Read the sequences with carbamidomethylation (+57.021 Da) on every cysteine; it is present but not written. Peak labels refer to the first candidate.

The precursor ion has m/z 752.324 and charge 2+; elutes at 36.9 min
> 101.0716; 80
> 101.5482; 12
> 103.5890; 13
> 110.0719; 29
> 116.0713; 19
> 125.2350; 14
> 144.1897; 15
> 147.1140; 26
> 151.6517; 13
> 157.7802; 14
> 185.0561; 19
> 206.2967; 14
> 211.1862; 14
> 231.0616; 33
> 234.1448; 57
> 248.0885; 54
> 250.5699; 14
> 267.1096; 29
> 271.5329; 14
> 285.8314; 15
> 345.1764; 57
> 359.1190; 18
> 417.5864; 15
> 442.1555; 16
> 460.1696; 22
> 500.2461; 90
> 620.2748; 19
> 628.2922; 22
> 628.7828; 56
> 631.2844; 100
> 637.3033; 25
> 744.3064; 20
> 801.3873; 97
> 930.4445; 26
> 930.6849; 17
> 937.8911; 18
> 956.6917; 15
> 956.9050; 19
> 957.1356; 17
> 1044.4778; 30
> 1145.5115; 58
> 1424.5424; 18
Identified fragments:
y1 147.11
y2 234.14
y4 500.25
y5 631.28
y7 801.39
y8 930.44
y9 1044.48
y10 1145.51
y11^2+ 637.30
b2 231.06
b3 359.12
b4 460.17
y3-H2O 345.18
y11-H2O^2+ 628.29
y11-NH3^2+ 628.78
b4-H2O 442.16
int. HE 267.11
Q immonium 101.07
H immonium 110.07
Matches: {"N[Deamidated]DQTNEGIMHESK": "99%"}
Modified residues: deamidation on N1
Elemental formula: C59H94N18O26S
Matched intensity: 68%
Backbone bonds with an ion: 9 of 12
Protein's organism: Homo sapiens

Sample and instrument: The analysed material came from Homo sapiens. Conditions of this sample: method: Q Exactive, LC-MS/MS. Fragmentation mode: HCD.